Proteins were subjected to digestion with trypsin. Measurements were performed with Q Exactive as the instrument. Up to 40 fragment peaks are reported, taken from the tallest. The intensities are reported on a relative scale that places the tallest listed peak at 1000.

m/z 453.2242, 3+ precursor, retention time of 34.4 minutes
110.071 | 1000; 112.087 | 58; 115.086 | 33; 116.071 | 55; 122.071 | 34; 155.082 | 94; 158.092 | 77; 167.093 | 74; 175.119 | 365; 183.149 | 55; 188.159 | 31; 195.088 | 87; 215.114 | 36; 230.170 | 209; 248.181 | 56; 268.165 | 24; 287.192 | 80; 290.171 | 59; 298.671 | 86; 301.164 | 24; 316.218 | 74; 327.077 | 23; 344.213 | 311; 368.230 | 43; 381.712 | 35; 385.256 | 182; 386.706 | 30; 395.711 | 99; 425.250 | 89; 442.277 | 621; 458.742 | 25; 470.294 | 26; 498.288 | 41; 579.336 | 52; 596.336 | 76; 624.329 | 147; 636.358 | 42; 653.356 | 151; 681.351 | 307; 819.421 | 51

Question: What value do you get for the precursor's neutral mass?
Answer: 1356.651 Da, from (m/z − 1.00728) × 3.

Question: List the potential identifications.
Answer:
- (tmt)-GGPGS(ph)GGHGPLR - very strong

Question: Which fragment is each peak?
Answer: 110.07: imm. H; 112.09: imm. R-NH3; 155.08: internal GP; 158.09: y1-NH3; 167.09: internal GH-CO; 175.12: y1; 195.09: internal GH; 230.17: intact tag; 268.17: internal GPL; 287.19: b1; 290.17: y5 2+; 316.22: a2; 344.21: b2; 368.23: y3-NH3; 385.26: y3; 425.25: y4-NH3; 442.28: y4; 458.74: y10-H3PO4 2+; 470.29: a4; 498.29: b4; 579.34: y5; 624.33: b6-H3PO4; 636.36: y6; 681.35: b7-H3PO4; 819.42: y9-H3PO4

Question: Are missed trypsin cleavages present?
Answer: None present.

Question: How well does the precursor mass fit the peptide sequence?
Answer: The error is +0.4 ppm, given a calculated m/z of 453.2240.

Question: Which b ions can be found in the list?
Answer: b1, b2 and b4.

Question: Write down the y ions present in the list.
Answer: y1, y3, y4, y5 and y6.